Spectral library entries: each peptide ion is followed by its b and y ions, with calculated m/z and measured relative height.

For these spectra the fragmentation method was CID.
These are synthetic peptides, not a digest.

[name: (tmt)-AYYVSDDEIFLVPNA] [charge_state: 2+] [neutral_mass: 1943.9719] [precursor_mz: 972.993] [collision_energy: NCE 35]
301.151/28 <y3+>
400.219/3 <y4+>
513.303/2 <y5+>
627.334/1 <b3+>
660.372/5 <y6+>
726.402/4 <b4+>
773.456/37 <y7+>
813.434/9 <b5+>
902.498/10 <y8+>
928.461/36 <b6+>
1043.488/2 <b7+>
1172.531/4 <b8+>
1285.615/6 <b9+>
1432.683/4 <b10+>
1545.767/9 <b11+>
1644.779/100 <y14+>

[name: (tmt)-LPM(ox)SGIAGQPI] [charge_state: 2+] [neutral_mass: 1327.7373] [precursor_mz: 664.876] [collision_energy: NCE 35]
229.155/38 <y2+>
343.254/6 <b1+>
357.213/1 <y3+>
414.235/3 <y4+>
485.272/6 <y5+>
587.342/4 <b3+>
655.377/22 <y7+>
731.396/2 <b5+>
742.409/1 <y8+>
844.480/18 <b6+>
915.517/8 <b7+>
972.539/2 <b8+>
986.498/7 <y10+>
1100.597/100 <b9+>

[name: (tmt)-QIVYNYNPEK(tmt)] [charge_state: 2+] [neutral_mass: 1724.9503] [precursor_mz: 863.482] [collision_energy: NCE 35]
358.229/68 <b1+>
376.276/100 <y1+>
471.313/70 <b2+>
497.264/2 <y6++>
505.318/7 <y2+>
570.381/76 <b3+>
578.795/3 <y7++>
602.371/96 <y3+>
628.330/7 <y8++>
716.414/36 <y4+>
733.445/47 <b4+>
847.488/59 <b5+>
879.477/36 <y5+>
993.520/51 <y6+>
1010.551/31 <b6+>
1124.594/73 <b7+>
1156.584/85 <y7+>
1221.646/5 <b8+>
1255.652/60 <y8+>
1350.689/52 <b9+>
1368.736/45 <y9+>

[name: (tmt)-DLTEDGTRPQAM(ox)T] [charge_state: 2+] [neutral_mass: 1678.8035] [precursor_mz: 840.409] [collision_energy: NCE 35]
345.197/15 <b1+>
458.281/7 <b2+>
559.329/14 <b3+>
563.249/7 <y5+>
671.844/5 <b10++>
688.371/13 <b4+>
707.362/11 <b11++>
719.350/2 <y6+>
780.880/17 <b12++>
803.398/100 <b5+>
820.398/1 <y7+>
860.420/4 <b6+>
877.420/61 <y8+>
961.468/4 <b7+>
992.447/8 <y9+>
1117.569/14 <b8+>
1121.489/3 <y10+>
1222.537/5 <y11+>
1335.621/8 <y12+>

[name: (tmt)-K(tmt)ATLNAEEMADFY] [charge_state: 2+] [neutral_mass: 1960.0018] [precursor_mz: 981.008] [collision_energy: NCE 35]
515.214/1 <y4+>
529.342/3 <b6++>
587.428/2 <b1+>
593.863/7 <b7++>
658.465/30 <b2+>
723.905/13 <b9++>
759.513/13 <b3+>
816.937/100 <b11++>
872.597/2 <b4+>
890.471/13 <b12++>
986.640/2 <b5+>
1057.677/2 <b6+>
1186.720/4 <b7+>
1315.762/3 <b8+>
1446.803/1 <b9+>

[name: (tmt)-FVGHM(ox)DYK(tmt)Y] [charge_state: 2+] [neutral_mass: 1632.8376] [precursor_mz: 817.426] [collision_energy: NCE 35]
377.239/18 <b1+>
476.307/20 <b2+>
533.328/10 <b3+>
539.339/13 <y2+>
548.260/1 <b7++>
551.265/2 <y6++>
579.776/1 <y7++>
629.310/6 <y8++>
670.387/14 <b4+>
702.402/100 <y3+>
726.889/38 <b8++>
932.450/39 <b6+>
964.465/5 <y5+>
1095.513/10 <b7+>
1101.524/5 <y6+>
1158.545/17 <y7+>
1257.614/10 <y8+>

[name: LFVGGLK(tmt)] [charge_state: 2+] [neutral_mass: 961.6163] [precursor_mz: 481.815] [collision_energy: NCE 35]
261.160/62 <b2+>
351.739/70 <y5++>
360.228/39 <b3+>
376.276/84 <y1+>
417.250/19 <b4+>
425.273/14 <y6++>
474.271/14 <b5+>
489.360/25 <y2+>
546.381/38 <y3+>
587.355/52 <b6+>
603.403/100 <y4+>
702.471/76 <y5+>

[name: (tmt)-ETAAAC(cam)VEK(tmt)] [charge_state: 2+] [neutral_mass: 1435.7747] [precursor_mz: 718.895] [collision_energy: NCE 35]
359.213/60 <b1+>
376.276/83 <y1+>
460.260/41 <b2+>
505.318/59 <y2+>
531.298/68 <b3+>
602.335/88 <b4+>
604.387/45 <y3+>
673.372/95 <b5+>
764.417/75 <y4+>
833.402/45 <b6+>
835.455/96 <y5+>
906.492/83 <y6+>
932.471/37 <b7+>
977.529/65 <y7+>
1061.513/76 <b8+>
1078.576/100 <y8+>

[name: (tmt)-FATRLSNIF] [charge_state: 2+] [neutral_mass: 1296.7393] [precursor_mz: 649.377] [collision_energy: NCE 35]
279.170/3 <y2+>
353.216/12 <b4++>
377.239/16 <b1+>
409.758/4 <b5++>
448.276/12 <b2+>
453.274/6 <b6++>
510.295/85 <b7++>
549.323/12 <b3+>
566.837/100 <b8++>
705.424/3 <b4+>
749.430/4 <y6+>
818.509/3 <b5+>
850.478/12 <y7+>
905.541/4 <b6+>
921.515/35 <y8+>
1019.584/13 <b7+>
1132.668/3 <b8+>

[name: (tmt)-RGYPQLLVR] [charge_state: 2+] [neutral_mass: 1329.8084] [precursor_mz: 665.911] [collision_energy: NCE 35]
274.187/1 <y2+>
352.208/3 <b4++>
386.271/38 <b1+>
387.271/8 <y3+>
416.237/4 <b5++>
443.293/1 <b2+>
473.279/47 <y8++>
500.355/8 <y4+>
529.321/75 <b7++>
578.856/90 <b8++>
606.356/19 <b3+>
628.414/8 <y5+>
725.467/18 <y6+>
831.467/11 <b5+>
888.530/10 <y7+>
944.552/15 <b6+>
945.552/100 <y8+>
1057.636/24 <b7+>
1156.704/96 <b8+>

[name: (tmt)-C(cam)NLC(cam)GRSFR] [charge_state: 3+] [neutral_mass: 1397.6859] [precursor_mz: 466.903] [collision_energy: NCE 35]
175.119/11 <y1+>
283.164/1 <y4++>
311.675/8 <y5++>
322.187/4 <y2+>
390.201/8 <b1+>
391.690/6 <y6++>
409.219/17 <y3+>
448.232/10 <y7++>
495.744/11 <b6++>
504.244/53 <b2+>
505.253/23 <y8++>
539.260/9 <b7++>
565.320/1 <y4+>
612.794/29 <b8++>
617.328/29 <b3+>
622.342/100 <y5+>
777.359/4 <b4+>
834.380/2 <b5+>

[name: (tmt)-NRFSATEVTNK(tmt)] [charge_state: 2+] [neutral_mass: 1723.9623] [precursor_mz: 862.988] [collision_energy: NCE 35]
344.213/9 <b1+>
376.276/47 <y1+>
490.319/39 <y2+>
500.314/27 <b2+>
518.275/6 <b7++>
567.809/4 <b8++>
591.366/70 <y3+>
618.333/5 <b9++>
647.383/8 <b3+>
675.354/10 <b10++>
690.435/99 <y4+>
691.385/44 <y10++>
734.415/9 <b4+>
805.452/25 <b5+>
819.477/35 <y5+>
906.500/10 <b6+>
920.525/26 <y6+>
991.562/27 <y7+>
1035.542/100 <b7+>
1078.594/34 <y8+>
1134.610/34 <b8+>
1225.663/58 <y9+>
1235.658/22 <b9+>
1349.701/43 <b10+>
1381.764/4 <y10+>

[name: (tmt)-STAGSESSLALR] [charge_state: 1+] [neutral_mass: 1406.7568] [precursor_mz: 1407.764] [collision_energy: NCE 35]
418.250/2 <b2+>
472.324/2 <y4+>
489.287/4 <b3+>
546.308/4 <b4+>
559.356/3 <y5+>
633.341/6 <b5+>
646.388/33 <y6+>
762.383/18 <b6+>
775.431/3 <y7+>
849.415/13 <b7+>
862.463/2 <y8+>
919.484/7 <y9+>
936.447/25 <b8+>
990.521/10 <y10+>
1049.531/41 <b9+>
1091.569/6 <y11+>
1120.568/100 <b10+>
1233.652/82 <b11+>